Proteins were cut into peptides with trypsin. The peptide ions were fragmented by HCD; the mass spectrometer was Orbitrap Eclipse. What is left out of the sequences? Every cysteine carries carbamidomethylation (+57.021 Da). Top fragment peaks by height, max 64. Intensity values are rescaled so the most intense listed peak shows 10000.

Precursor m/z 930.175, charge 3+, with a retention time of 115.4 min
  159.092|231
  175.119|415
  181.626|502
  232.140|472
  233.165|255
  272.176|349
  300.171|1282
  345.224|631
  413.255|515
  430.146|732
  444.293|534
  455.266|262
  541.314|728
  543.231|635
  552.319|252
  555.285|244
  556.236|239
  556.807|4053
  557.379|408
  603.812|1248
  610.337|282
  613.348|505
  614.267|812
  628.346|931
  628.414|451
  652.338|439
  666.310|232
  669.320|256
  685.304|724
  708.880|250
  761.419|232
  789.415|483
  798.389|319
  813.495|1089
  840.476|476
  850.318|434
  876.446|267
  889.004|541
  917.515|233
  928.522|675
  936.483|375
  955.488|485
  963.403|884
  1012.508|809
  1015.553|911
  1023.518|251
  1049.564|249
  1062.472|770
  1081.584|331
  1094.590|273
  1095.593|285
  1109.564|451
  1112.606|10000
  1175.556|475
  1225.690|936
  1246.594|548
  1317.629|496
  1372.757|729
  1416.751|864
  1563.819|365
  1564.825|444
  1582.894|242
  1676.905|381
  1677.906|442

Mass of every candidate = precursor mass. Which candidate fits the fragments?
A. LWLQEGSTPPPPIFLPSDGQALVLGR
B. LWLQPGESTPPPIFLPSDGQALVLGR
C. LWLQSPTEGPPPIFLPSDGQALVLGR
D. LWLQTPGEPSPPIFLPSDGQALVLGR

C: LWLQSPTEGPPPIFLPSDGQALVLGR. Count the b and y ions that match: 25 for A, 25 for B, 28 for C and 23 for D.

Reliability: secure
What each peak is:
1112.61 → y11
556.81 → y11^2
300.17 → b2
813.50 → y8
1225.69 → y12
628.35 → b5
1015.55 → y10
1416.75 → b13
1012.51 → b9
1372.76 → y13
541.31 → b4
928.52 → y9
345.22 → y3
889.00 → y17^2
444.29 → y4
413.26 → b3
613.35 → y12^2
955.49 → b8
840.48 → y16^2
232.14 → y2
628.41 → y6
1109.56 → b10
1564.83 → b14 isotope
1677.91 → b15 isotope
175.12 → y1
557.38 → y5
1676.91 → b15
1563.82 → b14
272.18 → a2
1095.59 → y11-H2O isotope
610.34 → b5-H2O
1094.59 → y11-H2O
455.27 → internal PPIF
552.32 → internal PPPIF
1582.89 → y15
556.24 → internal PSDGQA
917.52 → y18^2
159.09 → imm(W)